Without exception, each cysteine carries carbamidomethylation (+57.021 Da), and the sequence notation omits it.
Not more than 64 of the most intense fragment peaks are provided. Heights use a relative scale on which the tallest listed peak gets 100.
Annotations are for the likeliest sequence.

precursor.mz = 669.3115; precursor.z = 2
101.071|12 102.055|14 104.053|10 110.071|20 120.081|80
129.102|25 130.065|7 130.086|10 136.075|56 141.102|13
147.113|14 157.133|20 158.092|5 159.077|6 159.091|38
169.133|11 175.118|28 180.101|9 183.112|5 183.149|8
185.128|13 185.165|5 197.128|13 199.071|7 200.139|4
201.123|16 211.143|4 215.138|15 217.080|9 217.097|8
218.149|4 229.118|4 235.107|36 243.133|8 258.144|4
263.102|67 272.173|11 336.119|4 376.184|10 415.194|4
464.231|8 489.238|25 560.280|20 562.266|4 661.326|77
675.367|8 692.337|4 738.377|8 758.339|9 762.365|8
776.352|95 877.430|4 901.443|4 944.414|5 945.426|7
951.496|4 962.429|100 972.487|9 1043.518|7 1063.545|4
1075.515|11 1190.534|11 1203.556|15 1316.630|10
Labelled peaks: 175.12 y1 +R | 489.24 y4 +GQE | 560.28 y5 +A | 661.33 y6 +T | 776.35 y7 +D | 962.43 y8 +W | 1075.52 y9 +I | 1190.53 y10 +D | 263.10 b2 +FD | 376.18 b3 +I | 562.27 b4 +W | 158.09 y1-NH3 | 415.19 y3-NH3 | 758.34 y7-H2O | 944.41 y8-H2O | 235.11 a2 | 199.07 internal DT-H2O | 201.12 internal DI-CO | 217.08 internal DT | 229.12 internal DI | 101.07 Q immonium | 102.06 E immonium | 120.08 F immonium | 159.09 W immonium
Likeliest peptide: FDIWDTAGQER (99%)
Molecular formula: C59H84N16O20 | Calculated monoisotopic mass: 1336.6048 Da | Error: +2.7 ppm | Bonds covered: 8 of 10

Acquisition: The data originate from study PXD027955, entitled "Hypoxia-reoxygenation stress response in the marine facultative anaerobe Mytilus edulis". The sample was taken from Mytilus edulis. Sample conditions: material: digestive gland mitochondria; extract: phosphoprotein enrichment; treatment: hypoxia-reoxygenation (10 min anoxia, 15 min reoxygenation). Digest: trypsin. MS used: Q Exactive.